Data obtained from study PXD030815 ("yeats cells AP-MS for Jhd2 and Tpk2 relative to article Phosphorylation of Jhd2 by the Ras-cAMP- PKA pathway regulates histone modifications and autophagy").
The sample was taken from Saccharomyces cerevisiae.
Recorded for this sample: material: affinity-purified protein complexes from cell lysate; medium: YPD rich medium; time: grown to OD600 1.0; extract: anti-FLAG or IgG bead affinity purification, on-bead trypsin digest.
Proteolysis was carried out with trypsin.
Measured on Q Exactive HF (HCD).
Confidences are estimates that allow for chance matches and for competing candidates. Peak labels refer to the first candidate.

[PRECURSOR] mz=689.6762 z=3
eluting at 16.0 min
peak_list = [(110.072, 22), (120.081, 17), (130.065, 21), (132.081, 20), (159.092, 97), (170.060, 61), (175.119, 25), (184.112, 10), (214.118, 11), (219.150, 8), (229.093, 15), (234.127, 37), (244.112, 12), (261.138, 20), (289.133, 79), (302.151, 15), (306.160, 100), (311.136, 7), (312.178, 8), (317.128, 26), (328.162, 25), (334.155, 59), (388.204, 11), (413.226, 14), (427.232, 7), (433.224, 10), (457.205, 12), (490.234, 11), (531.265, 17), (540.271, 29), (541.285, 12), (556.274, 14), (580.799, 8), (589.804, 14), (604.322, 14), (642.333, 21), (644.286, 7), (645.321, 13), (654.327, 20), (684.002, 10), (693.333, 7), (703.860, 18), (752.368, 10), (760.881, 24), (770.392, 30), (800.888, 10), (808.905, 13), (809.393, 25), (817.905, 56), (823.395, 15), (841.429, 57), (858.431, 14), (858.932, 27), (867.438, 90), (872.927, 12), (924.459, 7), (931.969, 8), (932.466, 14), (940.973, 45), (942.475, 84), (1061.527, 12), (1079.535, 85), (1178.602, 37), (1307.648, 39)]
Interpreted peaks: 175.12 = y1 +R; 312.18 = y2 +H; 413.23 = y3 +T; 541.29 = y4 +Q; 642.33 = y5 +T; 770.39 = y6 +Q; 841.43 = y7 +A; 942.48 = y8 +T; 1079.54 = y9 +H; 540.27 = y9²⁺; 1178.60 = y10 +V; 589.80 = y10²⁺; 1307.65 = y11 +E; 654.33 = y11²⁺; 703.86 = y12²⁺ +V; 760.88 = y13²⁺ +N; 817.91 = y14²⁺ +N; 867.44 = y15²⁺ +V; 940.97 = y16²⁺ +F; 334.16 = b2 +WF; 433.22 = b3 +V; 924.46 = y8-H2O; 1061.53 = y9-H2O; 531.27 = y9-H2O²⁺; 580.80 = y10-H2O²⁺; 645.32 = y11-H2O²⁺; 808.91 = y14-H2O²⁺; 809.39 = y14-NH3²⁺; 858.43 = y15-H2O²⁺; 858.93 = y15-NH3²⁺; 931.97 = y16-H2O²⁺; 932.47 = y16-NH3²⁺; 644.29 = b5-NH3; 306.16 = a2; 684.00 = parent-NH3³⁺; 214.12 = VN internal; 229.09 = NN internal; 328.16 = VNN internal; 427.23 = VNNV internal; 457.21 = NNVE internal; 110.07 = imm(H); 120.08 = imm(F); 159.09 = imm(W)
First choice: WFVNNVEVHTAQTQTHR - very high
Matched intensity: 75%
Bond coverage: 16 of 16
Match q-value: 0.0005
Measured neutral mass: 2066.007 Da